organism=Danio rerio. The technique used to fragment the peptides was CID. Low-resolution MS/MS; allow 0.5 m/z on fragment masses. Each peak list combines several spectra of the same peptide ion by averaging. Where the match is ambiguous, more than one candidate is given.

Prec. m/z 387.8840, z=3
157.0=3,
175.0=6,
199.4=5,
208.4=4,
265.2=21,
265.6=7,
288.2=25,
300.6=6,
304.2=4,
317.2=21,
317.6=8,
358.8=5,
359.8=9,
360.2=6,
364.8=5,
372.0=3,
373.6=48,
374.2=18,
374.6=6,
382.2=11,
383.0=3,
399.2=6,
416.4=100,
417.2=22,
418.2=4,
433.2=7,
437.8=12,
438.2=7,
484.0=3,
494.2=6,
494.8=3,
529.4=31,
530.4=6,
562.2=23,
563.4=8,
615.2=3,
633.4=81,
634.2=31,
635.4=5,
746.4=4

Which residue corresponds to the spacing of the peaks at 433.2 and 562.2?
With a residue mass of 129.0, glutamate (E) matches the gap of 129.0.

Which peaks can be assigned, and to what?
175.0: y1 +R
288.2: y2 +L
416.4: y3 +Q
529.4: y4 +I
265.2: y4++
300.6: y5++ +A
304.2: b2 +RF
433.2: b3 +E
562.2: b4 +E
633.4: b5 +A
317.2: b5++
746.4: b6 +I
373.6: b6++
437.8: b7++ +Q
399.2: y3-NH3
382.2: parent-H2O+++
417.2: y3 M+1
530.4: y4 M+1

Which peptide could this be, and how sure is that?
RFEEAIQLR
Conf.: firm, 99%
Could also be: -

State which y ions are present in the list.
y1, y2, y3, y4 and y5.

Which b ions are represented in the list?
b2, b3, b4, b5, b6 and b7.